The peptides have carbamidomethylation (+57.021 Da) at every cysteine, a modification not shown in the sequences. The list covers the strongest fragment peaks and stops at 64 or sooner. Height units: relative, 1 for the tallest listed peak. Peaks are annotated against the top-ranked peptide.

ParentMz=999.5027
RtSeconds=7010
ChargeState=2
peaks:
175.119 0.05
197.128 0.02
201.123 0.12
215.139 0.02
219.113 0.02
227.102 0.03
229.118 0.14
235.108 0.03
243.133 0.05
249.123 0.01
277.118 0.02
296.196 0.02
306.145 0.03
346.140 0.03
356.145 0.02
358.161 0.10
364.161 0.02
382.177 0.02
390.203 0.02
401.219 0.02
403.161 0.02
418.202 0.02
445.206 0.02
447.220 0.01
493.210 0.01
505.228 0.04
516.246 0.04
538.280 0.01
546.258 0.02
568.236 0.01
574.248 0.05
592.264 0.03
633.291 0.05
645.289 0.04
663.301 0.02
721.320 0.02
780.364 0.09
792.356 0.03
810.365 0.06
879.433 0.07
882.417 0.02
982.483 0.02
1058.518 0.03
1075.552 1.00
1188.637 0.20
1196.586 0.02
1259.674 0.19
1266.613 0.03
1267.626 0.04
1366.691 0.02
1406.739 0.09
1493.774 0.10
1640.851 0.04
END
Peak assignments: 175.12 is y1; 418.20 is y3; 546.26 is y4; 633.29 is y5; 780.36 is y6; 879.43 is y7; 1075.55 is y9; 538.28 is y9++; 1188.64 is y10; 1259.67 is y11; 1406.74 is y12; 1493.77 is y13; 1640.85 is y14; 229.12 is b2; 358.16 is b3; 505.23 is b4; 592.26 is b5; 810.37 is b7; 1058.52 is y9-NH3; 574.25 is b5-H2O; 721.32 is b6-H2O; 792.36 is b7-H2O; 201.12 is a2; 197.13 is internal-PV; 215.14 is internal-LE-CO; 219.11 is internal-FA; 235.11 is internal-FS; 243.13 is internal-LE; 249.12 is internal-EF-CO; 277.12 is internal-EF; 296.20 is internal-PVV; 306.15 is internal-SFA; 382.18 is internal-FSF; 390.20 is internal-LEF
Leading candidate: DLEFSFALPVVFSQNER
Assignment confidence: near certain, 99%
Calculated monoisotopic mass: 1996.9894 Da | Intensity explained: 87% | Bond coverage: 13 of 16 | Taxon: Myxococcus xanthus

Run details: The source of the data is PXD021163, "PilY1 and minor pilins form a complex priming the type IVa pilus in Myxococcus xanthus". The sample material stems from Myxococcus xanthus DK 1622. Conditions of this sample: strain: DK1622 derivative. Peptides were generated by digestion with trypsin. MS instrument: Q Exactive.